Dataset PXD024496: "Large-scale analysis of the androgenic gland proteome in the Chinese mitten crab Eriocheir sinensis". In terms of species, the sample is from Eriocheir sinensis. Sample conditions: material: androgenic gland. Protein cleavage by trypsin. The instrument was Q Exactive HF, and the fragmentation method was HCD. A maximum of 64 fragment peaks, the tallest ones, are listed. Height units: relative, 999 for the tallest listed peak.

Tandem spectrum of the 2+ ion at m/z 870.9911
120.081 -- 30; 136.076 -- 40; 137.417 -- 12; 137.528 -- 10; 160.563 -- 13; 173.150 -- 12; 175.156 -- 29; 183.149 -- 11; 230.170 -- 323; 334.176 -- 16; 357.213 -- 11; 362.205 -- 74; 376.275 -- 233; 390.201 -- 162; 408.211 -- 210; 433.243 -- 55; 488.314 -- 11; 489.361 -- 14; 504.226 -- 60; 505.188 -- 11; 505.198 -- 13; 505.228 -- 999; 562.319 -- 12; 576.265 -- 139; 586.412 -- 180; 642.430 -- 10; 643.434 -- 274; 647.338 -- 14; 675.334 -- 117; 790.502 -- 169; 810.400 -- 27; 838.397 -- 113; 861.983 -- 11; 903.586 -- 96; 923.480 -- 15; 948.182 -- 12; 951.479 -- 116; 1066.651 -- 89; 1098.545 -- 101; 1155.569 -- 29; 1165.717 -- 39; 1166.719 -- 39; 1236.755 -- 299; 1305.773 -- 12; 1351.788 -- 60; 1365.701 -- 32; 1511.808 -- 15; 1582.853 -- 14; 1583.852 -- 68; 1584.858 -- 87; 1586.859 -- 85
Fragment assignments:
120.081	immonium F
136.076	immonium Y
230.170	intact tag
334.176	internal AVY
362.205	a1
376.275	y1
390.201	b1
489.361	y2
505.228	b2
576.265	b3
586.412	y3
643.434	y4
647.338	a4
675.334	b4
790.502	y5
810.400	a5
838.397	b5
861.983	p-H2O++
903.586	y6
923.480	a6
951.479	b6
1066.651	y7
1098.545	b7
1155.569	b8
1165.717	y8
1166.719	y8 iso1
1236.755	y9
1351.788	y10
1365.701	b10
Interpretation: [TMT6plex]-C[Carbamidomethyl]N[Deamidated]AVYLFGPLK[TMT6plex]
Confidence: very high, 99%
PTMs: a TMT 6/10/11-plex tag on the N-terminus, carbamidomethylation on C1, deamidation on N2 and a TMT 6/10/11-plex tag on K11 | Molecular formula: C76[13C]8H131N15[15N]2O20S | Theoretical neutral mass: 1739.9686 Da | Intensity explained: 83% | Bonds covered: 10 of 10 | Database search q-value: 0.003 | Residues whose order the peaks leave open: none